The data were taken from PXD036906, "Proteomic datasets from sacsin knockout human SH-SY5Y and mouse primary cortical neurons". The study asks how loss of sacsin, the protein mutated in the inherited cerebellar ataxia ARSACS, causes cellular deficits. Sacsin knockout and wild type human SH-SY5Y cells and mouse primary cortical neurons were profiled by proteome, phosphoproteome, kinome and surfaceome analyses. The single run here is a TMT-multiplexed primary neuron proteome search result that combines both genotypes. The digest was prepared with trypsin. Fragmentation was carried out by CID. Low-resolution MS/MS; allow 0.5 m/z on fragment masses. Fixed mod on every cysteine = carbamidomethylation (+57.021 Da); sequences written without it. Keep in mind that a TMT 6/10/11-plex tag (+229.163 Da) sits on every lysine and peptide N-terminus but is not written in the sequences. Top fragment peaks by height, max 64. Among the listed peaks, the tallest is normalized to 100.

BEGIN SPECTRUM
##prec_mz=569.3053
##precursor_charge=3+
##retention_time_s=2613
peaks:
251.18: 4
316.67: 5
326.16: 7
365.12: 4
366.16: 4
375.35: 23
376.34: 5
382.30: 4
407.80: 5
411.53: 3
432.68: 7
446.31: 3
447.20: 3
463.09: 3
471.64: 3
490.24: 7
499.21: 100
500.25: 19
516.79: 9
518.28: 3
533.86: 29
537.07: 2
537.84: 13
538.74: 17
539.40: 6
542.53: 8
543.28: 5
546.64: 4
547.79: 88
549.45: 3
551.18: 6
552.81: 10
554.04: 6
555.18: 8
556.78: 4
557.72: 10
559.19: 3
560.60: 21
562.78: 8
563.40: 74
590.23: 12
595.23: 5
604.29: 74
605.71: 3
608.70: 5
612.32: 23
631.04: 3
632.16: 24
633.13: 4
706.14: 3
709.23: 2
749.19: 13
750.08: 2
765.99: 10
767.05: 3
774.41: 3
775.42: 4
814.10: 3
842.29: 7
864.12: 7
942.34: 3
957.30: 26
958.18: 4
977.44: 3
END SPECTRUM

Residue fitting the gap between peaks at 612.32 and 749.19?
gap=136.87; residue=histidine (H); residue mass=137.06

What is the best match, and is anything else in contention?
CGNAPLDHLPLNR
ID confidence: 0.99
Competing matches: -

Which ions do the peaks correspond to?
499.21	y4+
547.79	b8++
604.29	b9++
563.40	precursor-H2O+++
957.30	b7+
632.16	b4+
612.32	y5+
375.35	y6++
500.25	y4+ iso1
538.74	b8-H2O++
537.84	y9++
749.19	y6+
842.29	b6+
432.68	y7++
633.13	b4+ iso1
958.18	b7+ iso1
977.44	y8+
750.08	y6+ iso1
709.23	b11++

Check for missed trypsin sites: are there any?
No missed cleavages.

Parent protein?
Aryl hydrocarbon receptor nuclear translocator 2 (Arnt2, Q61324), residues 243 to 255.